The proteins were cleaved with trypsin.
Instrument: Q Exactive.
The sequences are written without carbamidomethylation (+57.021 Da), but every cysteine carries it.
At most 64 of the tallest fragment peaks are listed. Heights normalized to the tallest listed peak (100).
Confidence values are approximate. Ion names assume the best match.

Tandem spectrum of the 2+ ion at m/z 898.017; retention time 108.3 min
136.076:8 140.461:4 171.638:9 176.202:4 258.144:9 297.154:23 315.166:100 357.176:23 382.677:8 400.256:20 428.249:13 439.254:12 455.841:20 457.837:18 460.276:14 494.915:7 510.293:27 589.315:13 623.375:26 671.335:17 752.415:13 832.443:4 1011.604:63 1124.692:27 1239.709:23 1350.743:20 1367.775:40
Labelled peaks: 258.144 [y2-H2O], 297.154 [b3-H2O], 315.166 [b3], 357.176 [internal-IQD], 400.256 [a4], 428.249 [b4], 439.254 [internal-DILP], 460.276 [y4], 510.293 [internal-PVLEA], 589.315 [y5], 623.375 [internal-PVLEAI], 671.335 [b6], 1011.604 [y9], 1124.692 [y10], 1239.709 [y11], 1350.743 [y12-NH3], 1367.775 [y12]
Ranked matches:
#1 ISNIQDILPVLEAIQ(+0.98)K, probability 85%
Elemental formula: C81H139N19O26; Matched intensity: 83%; Neutral mass: 1794.019 Da